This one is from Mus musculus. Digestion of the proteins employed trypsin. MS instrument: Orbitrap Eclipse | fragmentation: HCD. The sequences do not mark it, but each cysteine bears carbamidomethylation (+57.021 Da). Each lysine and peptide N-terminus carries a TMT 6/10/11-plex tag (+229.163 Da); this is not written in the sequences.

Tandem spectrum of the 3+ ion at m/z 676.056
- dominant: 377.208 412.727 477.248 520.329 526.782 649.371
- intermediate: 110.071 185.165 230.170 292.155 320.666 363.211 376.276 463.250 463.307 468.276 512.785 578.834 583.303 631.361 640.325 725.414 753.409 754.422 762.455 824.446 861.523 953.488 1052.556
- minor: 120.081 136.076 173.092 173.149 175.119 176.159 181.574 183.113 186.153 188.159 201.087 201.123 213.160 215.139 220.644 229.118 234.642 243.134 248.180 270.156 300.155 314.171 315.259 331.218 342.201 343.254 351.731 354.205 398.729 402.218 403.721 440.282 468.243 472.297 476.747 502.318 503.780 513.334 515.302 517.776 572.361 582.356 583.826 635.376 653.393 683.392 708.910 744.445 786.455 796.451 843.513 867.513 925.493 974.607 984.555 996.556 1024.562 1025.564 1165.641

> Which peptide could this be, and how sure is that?
THDGLAEVLVLEGSK (prob. 99%)

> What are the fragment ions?
* 376.28 = y1
* 463.31 = y2
* 520.33 = y3
* 649.37 = y4
* 762.46 = y5
* 861.52 = y6
* 974.61 = y7
* 331.22 = b1
* 468.28 = b2
* 234.64 = b2^2
* 583.30 = b3
* 292.16 = b3^2
* 640.33 = b4
* 320.67 = b4^2
* 753.41 = b5
* 377.21 = b5^2
* 824.45 = b6
* 412.73 = b6^2
* 953.49 = b7
* 477.25 = b7^2
* 1052.56 = b8
* 526.78 = b8^2
* 1165.64 = b9
* 502.32 = y3-H2O
* 631.36 = y4-H2O
* 744.45 = y5-H2O
* 843.51 = y6-H2O
* 403.72 = b6-H2O^2
* 468.24 = b7-H2O^2
* 517.78 = b8-H2O^2
* 440.28 = a2
* 725.41 = a5
* 796.45 = a6
* 925.49 = a7
* 1024.56 = a8
* 173.09 = internal AE-CO
* 185.17 = internal VL-CO
* 201.09 = internal AE
* 201.12 = internal EV-CO
* 213.16 = internal VL
* 215.14 = internal LE-CO
* 229.12 = internal EV
* 243.13 = internal LE
* 300.16 = internal AEV
* 314.17 = internal LAE
* 342.20 = internal EVL
* 110.07 = imm H
* 230.17 = tag ion
* 1025.56 = a8 iso1

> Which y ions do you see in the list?
y1, y2, y3, y4, y5, y6 and y7.